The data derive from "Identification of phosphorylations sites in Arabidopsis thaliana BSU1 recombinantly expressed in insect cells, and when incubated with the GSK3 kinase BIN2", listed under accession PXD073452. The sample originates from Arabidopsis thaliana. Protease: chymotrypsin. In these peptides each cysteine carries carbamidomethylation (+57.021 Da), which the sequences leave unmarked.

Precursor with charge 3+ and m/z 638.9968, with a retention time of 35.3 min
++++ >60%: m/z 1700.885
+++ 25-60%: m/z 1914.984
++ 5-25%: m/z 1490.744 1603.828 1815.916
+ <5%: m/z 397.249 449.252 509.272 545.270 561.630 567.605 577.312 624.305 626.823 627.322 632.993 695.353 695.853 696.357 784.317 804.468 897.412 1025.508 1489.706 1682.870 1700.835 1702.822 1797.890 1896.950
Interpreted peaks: y5+ 509.272, y6+ +D 624.305, y8+ +IC 897.412, y9+ +K 1025.508, y11++ +QV 626.823, y12++ +H 695.353, y13+ +T 1490.744, y14+ +L 1603.828, y15+ +P 1700.885, y16+ +D 1815.916, y15-H2O+ 1682.870, y16-H2O+ 1797.890, precursor-H2O+++ 632.993, precursor+ 1914.984, internal PLTH 449.252, internal PLTHQ 577.312, y11++ isotope 627.322, y12++ isotope 695.853, y12++ 2nd isotope 696.357
First choice: VDPLTHQVKICDFGSAK, possible / VDPLTHQVKLCDFGSAK, possible
These differ only by I and L, which have the same mass.